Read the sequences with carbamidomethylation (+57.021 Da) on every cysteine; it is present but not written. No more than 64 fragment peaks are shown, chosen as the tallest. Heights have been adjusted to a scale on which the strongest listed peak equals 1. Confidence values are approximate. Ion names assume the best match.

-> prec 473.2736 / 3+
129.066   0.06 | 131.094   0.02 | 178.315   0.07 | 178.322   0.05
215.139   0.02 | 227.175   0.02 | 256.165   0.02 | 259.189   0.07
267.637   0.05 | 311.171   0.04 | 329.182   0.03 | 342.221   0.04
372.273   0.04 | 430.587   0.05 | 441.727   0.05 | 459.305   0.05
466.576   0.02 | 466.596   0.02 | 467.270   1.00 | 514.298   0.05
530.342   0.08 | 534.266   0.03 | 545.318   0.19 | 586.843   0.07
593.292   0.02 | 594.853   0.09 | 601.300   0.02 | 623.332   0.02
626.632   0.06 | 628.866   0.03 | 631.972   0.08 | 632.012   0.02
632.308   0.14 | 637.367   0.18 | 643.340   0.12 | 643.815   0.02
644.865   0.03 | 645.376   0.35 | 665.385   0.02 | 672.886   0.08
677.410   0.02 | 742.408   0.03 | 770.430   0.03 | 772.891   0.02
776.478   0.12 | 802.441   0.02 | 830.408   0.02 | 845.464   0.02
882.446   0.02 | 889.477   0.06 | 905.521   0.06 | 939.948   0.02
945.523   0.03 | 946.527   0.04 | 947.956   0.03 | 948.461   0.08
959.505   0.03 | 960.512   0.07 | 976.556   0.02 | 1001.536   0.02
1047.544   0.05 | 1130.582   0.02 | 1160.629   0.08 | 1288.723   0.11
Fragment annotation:
  545.318 y10^2
  594.853 y11^2
  645.376 y12^2
  430.587 y12^3
  131.094 z1
  259.189 z2
  372.273 z3
  459.305 z4
  530.342 z5
  677.410 z6
  776.478 z7
  905.521 z8
  976.556 z9
  586.843 z11^2
  637.367 z12^2
  672.886 z13^2
  129.066 b2
  329.182 b4
  514.298 c6
  643.340 c7
  742.408 c8
  889.477 c9
  960.512 c10
  1047.544 c11
  1160.629 c12
  1288.723 c13
  644.865 c13^2
  311.171 b4-H2O
  959.505 c10-H
  467.270 prec-H2O^3
Best hit: GATVPAEVFASIKK
Est. probability: 99%
Runners-up: -
Molecular formula: C65H108N16O19
Precursor mass error: +0.9 ppm
Matched intensity: 73%
Backbone bonds with an ion: 13 of 13
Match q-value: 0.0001
Observed mass: 1416.799 Da

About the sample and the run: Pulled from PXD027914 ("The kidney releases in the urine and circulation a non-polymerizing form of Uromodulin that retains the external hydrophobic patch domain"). Sample details: organism: Homo sapiens; method: Orbitrap Fusion Lumos, trypsin digest, EThcD. Proteolytic enzyme: trypsin. How were the ions fragmented? By EThcD.